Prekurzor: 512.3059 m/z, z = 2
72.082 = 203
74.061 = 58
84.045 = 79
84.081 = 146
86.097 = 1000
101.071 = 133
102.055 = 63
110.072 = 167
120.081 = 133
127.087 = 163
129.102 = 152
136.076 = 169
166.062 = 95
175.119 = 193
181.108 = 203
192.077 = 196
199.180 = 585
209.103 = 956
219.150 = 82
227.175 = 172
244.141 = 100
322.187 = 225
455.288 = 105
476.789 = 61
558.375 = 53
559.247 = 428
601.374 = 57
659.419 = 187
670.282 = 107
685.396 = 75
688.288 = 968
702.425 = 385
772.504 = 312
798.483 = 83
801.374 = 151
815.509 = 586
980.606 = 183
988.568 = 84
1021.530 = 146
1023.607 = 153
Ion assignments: 74.061 (immonium T), 86.097 (immonium L/I), 110.072 (immonium H), 175.119 (y1), 181.108 (a2), 209.103 (b2), 322.187 (b3), 476.789 (y8^2+), 601.374 (y5), 685.396 (y6-17), 702.425 (y6), 798.483 (y7-17), 815.509 (y7), 1023.607 (p)
Hits:
1) AHLTAK[+43.0058]ALR (prob. 80%)
2) something else (prob. 20%)

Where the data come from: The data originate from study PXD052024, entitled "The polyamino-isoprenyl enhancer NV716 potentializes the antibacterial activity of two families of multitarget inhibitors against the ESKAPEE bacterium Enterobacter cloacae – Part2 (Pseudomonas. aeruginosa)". Sample from Pseudomonas aeruginosa BWHPSA046. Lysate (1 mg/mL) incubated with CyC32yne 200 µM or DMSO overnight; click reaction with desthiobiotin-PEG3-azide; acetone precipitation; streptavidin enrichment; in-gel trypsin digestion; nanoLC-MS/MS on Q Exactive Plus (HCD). Recorded for this sample: strain: PAO1; material: total cell lysate; extract: streptavidin enrichment of desthiobiotin-clicked proteins. The enzyme used for digestion was trypsin. Instrument for these spectra: Q Exactive Plus. The software merged each recognised isotope cluster into one peak at charge 1.